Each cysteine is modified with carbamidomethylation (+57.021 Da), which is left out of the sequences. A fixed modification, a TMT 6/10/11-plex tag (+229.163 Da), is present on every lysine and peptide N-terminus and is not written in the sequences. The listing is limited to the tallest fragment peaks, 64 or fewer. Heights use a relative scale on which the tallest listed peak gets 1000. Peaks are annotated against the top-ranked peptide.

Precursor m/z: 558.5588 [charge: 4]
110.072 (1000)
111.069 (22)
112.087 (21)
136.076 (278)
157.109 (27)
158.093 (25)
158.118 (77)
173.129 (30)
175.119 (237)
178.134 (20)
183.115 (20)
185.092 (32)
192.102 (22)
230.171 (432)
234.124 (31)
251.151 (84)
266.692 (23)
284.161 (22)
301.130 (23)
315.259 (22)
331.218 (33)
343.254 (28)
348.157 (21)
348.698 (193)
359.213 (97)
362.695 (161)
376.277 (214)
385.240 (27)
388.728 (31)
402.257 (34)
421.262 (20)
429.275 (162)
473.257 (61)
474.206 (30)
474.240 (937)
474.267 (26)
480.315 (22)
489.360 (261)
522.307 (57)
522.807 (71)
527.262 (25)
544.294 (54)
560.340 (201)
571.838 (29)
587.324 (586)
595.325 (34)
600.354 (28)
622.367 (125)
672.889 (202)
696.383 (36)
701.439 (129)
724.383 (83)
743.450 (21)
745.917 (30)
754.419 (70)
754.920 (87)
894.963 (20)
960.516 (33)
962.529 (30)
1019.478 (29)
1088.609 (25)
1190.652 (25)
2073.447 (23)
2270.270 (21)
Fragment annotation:
  110.072 imm. H
  112.087 imm. R-NH3
  136.076 imm. Y
  230.171 tag ion
  251.151 internal-LH
  301.130 internal-HY
  331.218 a1
  359.213 b1
  362.695 b4^2
  376.277 y1
  429.275 y5^2
  474.240 b2
  489.360 y2
  522.307 y7^2
  522.807 y7^2 isotope
  571.838 y8^2
  587.324 b3
  622.367 y9^2
  672.889 y10^2
  696.383 a4
  701.439 y4
  724.383 b4
  754.419 y11^2
  754.920 y11^2 isotope
Ranked matches:
#1 EN(deam)LHYTTVADRPDIK, 0.98
Modifications: deamidation on N2 | Elemental formula: C93[13C]8H161N23[15N]2O31 | Calculated mass: 2230.1999 Da | Precursor mass error: +2.8 ppm | Intensity explained: 75% | Observed mass: 2230.206 Da | Order not fixed by the main ion series: A9-D10, P12-D13

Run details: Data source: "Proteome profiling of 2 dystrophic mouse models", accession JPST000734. The sample was taken from Mus musculus. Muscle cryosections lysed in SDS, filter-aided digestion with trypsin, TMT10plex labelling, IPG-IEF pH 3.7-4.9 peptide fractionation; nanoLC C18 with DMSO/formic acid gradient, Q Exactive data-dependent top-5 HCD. The sample: strain: C57BL/6 background; material: tibialis anterior muscle; health: mixed: healthy and Duchenne muscular dystrophy models; time: 80 weeks of age; multiplexed genotypes: wild type, mdx, mdx52 (3 mice each); fraction: IEF fraction 51. The digest was prepared with trypsin. The measurements used Q Exactive as the mass spectrometer and HCD for fragmentation.